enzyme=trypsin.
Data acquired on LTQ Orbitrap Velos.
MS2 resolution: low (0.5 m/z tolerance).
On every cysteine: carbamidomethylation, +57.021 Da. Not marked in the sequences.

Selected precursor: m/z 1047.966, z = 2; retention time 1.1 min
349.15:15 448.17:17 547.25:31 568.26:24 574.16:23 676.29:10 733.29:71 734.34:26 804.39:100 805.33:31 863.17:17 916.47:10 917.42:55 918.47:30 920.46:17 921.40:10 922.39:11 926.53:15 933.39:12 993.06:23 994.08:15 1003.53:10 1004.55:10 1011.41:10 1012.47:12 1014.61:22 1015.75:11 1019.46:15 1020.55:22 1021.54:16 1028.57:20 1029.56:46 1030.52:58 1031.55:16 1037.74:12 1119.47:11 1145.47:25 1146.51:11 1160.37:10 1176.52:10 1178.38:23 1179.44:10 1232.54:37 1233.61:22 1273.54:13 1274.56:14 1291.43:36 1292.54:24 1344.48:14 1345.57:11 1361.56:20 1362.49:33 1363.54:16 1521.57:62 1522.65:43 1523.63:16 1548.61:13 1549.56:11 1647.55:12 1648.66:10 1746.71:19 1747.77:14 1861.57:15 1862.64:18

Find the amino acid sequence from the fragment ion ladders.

The precursor at m/z 1047.966 with charge 2+ has a neutral mass of 2093.917 Da.

y ladder, starting at 19.018 for water plus a proton, read from the C-terminus:
y 349.15: +330.13 = an open gap
y 448.17: +99.02 = V
y 547.25: +99.08 = V
y 676.29: +129.04 = E
y 733.29: +57.00 = G
y 804.39: +71.10 = A
y 917.42: +113.03 = L/I
y 1030.52: +113.10 = L/I
y 1145.47: +114.95 = D
y 1232.54: +87.07 = S
y 1361.56: +129.02 = E
y 1521.57: +160.01 = C(+57.02)
What is left from the last y ion to MH+: 573.35 = an open gap

b series, read from the N-terminus, starting from a proton (1.007):
b 574.16: +573.15 = an open gap
b 863.17: +289.01 = tentatively C(+57.02) + E, order unknown
b 1178.38: +315.21 = tentatively E + W, order unknown
b 1291.43: +113.05 = L/I
b 1362.49: +71.06 = A
b 1548.61: +186.12 = tentatively W, or A + D, or E + G, or S + V, order unknown
b 1647.55: +98.94 = V
b 1746.71: +99.16 = V
b 1861.57: +114.86 = D
The gap from the last b ion to the whole peptide (MH+, less water) is 215.34, which corresponds to tentatively K/Q + S, or N + T, order unknown

Result: <gap 573.15>CESDLLAGEVVD<gap 215.34>, incomplete where a mass is shown. L is written for L/I.

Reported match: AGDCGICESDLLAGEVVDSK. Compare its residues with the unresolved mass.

AGDC(cam)GI accounts for the 573.15 gap (calc. 573.222).
SK accounts for the 215.34 gap (calc. 215.127).
Total: 2093.925 Da calculated, 2093.917 Da from the precursor.

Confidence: 99%
Interpreted peaks:
  349.15 y3
  448.17 y4
  547.25 y5
  574.16 b6
  676.29 y6
  733.29 y7
  734.34 y7 iso1
  804.39 y8
  805.33 y8 iso1
  863.17 b8
  917.42 y9
  918.47 y9 iso1
  926.53 y17²⁺
  1003.53 y19-H2O²⁺
  1012.47 y10-H2O or y19²⁺
  1030.52 y10
  1031.55 y10 iso1
  1145.47 y11
  1146.51 y11 iso1
  1160.37 b11-H2O
  1178.38 b11
  1179.44 b11 iso1
  1232.54 y12
  1233.61 y12 iso1
  1273.54 b12-H2O
  1291.43 b12
  1292.54 b12 iso1
  1344.48 b13-H2O
  1345.57 b13-H2O iso1
  1361.56 y13
  1362.49 b13
  1363.54 b13 iso1
  1521.57 y14
  1522.65 y14 iso1
  1548.61 b15
  1549.56 b15 iso1
  1647.55 b16
  1648.66 b16 iso1
  1746.71 b17
  1747.77 b17 iso1
  1861.57 b18
  1862.64 b18 iso1